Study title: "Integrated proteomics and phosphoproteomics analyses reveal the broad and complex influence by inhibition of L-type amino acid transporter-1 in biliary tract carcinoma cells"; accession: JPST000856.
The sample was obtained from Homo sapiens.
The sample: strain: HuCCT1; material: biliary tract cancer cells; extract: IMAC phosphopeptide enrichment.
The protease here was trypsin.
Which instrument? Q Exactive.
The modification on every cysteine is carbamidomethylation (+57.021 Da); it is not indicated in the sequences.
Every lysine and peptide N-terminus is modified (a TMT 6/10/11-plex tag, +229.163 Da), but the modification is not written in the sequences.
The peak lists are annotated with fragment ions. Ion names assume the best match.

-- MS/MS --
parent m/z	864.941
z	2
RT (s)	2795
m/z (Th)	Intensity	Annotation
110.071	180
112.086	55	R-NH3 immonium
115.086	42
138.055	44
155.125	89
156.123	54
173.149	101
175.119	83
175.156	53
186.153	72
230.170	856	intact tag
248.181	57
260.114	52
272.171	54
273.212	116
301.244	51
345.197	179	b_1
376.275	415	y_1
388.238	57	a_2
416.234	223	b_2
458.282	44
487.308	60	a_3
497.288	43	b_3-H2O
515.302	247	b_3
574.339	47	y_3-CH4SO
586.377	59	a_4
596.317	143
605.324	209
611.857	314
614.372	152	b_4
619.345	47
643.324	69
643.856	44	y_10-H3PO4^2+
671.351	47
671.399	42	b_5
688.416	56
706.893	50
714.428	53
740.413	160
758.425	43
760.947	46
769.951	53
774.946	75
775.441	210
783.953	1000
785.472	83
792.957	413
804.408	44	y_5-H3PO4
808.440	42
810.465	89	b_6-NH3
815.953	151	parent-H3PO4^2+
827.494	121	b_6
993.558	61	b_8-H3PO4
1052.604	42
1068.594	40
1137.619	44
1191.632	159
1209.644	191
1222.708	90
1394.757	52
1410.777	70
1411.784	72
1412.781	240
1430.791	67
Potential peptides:
* DAVVGRPS[Phospho]M[Oxidation]DK | 99%
Modified residues: phosphorylation on S8 and oxidation on M9 | Elemental formula: C64[13C]8H124N17[15N]2O25PS | Calculated mass: 1727.8683 Da | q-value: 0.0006 | Protein: Atlastin-3 (ATL3, Q6DD88) | Protein positions: 528-538 | Residues whose order the peaks leave open: P7-D10